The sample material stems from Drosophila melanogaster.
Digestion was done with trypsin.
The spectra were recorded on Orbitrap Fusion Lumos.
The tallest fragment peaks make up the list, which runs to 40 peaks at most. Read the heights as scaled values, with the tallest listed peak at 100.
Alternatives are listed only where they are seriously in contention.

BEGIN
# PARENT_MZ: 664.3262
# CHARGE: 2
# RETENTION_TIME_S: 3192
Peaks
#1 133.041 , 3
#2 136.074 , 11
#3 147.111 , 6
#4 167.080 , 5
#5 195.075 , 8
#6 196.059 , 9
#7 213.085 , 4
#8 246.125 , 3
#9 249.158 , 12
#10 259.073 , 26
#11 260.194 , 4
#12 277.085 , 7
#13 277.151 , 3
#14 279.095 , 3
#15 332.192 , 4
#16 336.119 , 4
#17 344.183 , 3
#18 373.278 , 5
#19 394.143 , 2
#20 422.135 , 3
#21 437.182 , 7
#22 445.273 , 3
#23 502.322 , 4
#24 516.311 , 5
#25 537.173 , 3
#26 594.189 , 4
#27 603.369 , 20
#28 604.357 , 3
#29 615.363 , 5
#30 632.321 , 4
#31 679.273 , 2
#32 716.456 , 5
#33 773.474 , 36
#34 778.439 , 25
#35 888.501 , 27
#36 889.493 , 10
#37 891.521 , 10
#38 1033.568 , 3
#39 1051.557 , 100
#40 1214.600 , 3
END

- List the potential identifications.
  EM[+15.9949]YDGITELIK (prob. 99%)

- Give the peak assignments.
  136.074 (Imm-Y), 147.111 (y1), 213.085 (b2-64), 259.073 (b2-18), 260.194 (y2), 277.085 (b2), 279.095 (int(YD)), 336.119 (int(YDG)), 344.183 (int(ITE)), 373.278 (y3), 422.135 (b3-18), 502.322 (y4), 537.173 (b4-18), 594.189 (b5-18), 603.369 (y5), 632.321 (parent-64^2+), 716.456 (y6), 773.474 (y7), 888.501 (y8), 1033.568 (y9-18), 1051.557 (y9)
Probable second peptide in the scan: LYC[+57.0215]IYVAIGQK (2+), giving 277.151 (b2), 332.192 (y3), 437.182 (b3), 445.273 (y4), 516.311 (y5), 778.439 (y7), 891.521 (y8)